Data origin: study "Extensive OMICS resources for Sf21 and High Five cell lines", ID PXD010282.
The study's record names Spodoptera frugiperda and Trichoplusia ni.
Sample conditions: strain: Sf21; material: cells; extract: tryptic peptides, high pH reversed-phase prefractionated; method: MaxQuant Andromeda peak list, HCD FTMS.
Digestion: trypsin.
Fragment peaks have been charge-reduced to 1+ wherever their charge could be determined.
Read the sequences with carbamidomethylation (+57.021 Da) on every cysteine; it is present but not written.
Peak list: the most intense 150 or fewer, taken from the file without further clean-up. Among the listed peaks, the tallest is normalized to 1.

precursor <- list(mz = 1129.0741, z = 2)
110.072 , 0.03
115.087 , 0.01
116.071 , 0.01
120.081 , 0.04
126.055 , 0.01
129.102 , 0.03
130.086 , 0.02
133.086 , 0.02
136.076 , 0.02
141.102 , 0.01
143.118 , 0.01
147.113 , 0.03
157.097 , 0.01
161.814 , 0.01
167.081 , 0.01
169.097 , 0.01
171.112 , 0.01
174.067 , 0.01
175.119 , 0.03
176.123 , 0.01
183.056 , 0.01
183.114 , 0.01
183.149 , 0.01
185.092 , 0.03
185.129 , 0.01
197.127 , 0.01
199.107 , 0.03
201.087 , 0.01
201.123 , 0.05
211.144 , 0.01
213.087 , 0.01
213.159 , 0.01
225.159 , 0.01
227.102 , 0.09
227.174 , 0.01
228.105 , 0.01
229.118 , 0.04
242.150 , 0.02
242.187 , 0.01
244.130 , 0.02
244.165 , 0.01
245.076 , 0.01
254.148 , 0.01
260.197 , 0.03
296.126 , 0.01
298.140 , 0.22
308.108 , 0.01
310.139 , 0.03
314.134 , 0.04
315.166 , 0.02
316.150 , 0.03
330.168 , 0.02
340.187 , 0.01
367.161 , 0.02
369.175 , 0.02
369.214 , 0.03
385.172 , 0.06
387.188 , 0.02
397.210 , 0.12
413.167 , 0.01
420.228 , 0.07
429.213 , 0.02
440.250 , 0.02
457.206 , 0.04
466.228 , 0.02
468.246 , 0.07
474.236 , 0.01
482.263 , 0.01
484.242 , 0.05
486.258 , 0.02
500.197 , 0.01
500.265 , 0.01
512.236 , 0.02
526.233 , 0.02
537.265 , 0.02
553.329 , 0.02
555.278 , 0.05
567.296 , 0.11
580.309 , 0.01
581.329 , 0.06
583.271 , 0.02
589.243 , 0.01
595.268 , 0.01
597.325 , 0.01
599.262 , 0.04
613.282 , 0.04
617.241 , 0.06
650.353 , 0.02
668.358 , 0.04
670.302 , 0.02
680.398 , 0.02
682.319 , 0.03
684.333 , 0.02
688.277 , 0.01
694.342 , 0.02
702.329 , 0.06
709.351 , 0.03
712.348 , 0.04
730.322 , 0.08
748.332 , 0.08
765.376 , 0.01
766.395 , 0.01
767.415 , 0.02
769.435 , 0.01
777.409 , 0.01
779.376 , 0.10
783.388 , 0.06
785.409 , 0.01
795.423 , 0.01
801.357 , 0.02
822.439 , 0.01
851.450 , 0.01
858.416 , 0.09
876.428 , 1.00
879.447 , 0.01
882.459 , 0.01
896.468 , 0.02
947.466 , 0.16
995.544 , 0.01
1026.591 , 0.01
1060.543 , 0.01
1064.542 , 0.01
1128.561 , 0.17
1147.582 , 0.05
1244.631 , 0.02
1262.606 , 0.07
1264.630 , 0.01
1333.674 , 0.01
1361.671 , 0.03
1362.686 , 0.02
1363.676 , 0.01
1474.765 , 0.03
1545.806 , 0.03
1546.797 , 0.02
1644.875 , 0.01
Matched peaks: y1 +K 147.113; y2 +L 260.197; y3 +C 420.228; y4 +F 567.296; y5 +D 682.319; y6 +P 779.376; y7 +P 876.428; y8 +A 947.466; y9 +L 1060.543; y10 +S 1147.582; y11 +D 1262.606; y12 +V 1361.671; y13 +L 1474.765; y14 +A 1545.806; y15 +V 1644.875; b2 +DI 229.118; b3 +S 316.150; b6 +PEA 613.282; b7 +V 712.348; b8 +A 783.388; b9 +L 896.468; b10 +V 995.544; y1-H2O 129.102; y1-NH3 130.086; y2-H2O 242.187; y7-H2O 858.416; b3-H2O 298.140; b6-H2O 595.268; b7-H2O 694.342; b8-H2O 765.376; a2 201.123; internal AP-CO 141.102; internal AV-CO 143.118; internal SP-CO 157.097; internal SP-H2O 167.081; internal AP 169.097; internal AV 171.112; internal SP 185.092; internal AL 185.129; internal PE-CO 199.107; internal EA 201.087; internal PD 213.087; internal LV 213.159; internal PE 227.102; internal AVA 242.150; internal SPE-H2O 296.126; internal FC 308.108; internal PPD 310.139; internal SPE 314.134; internal SLAP 369.214; internal SPEA 385.172; internal DSLA 387.188; internal PEAV 397.210; internal PPDF 457.206; internal PEAVA 468.246; internal PEAVAL 581.329; internal PPDFC 617.241; internal PPDFCL 730.322; F immonium 120.081; internal PE isotope 228.105; y12 isotope 1362.686; y14 isotope 1546.797
Peptide candidates:
1. DISPEAVALVDSLAPPDFCLK (very likely, 95%)
Bonds covered: 17 of 20
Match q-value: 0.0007
Protein's organism: Spodoptera frugiperda
Measured neutral mass: 2256.134 Da
Stretches of unproven order: D1-I2, P4-A6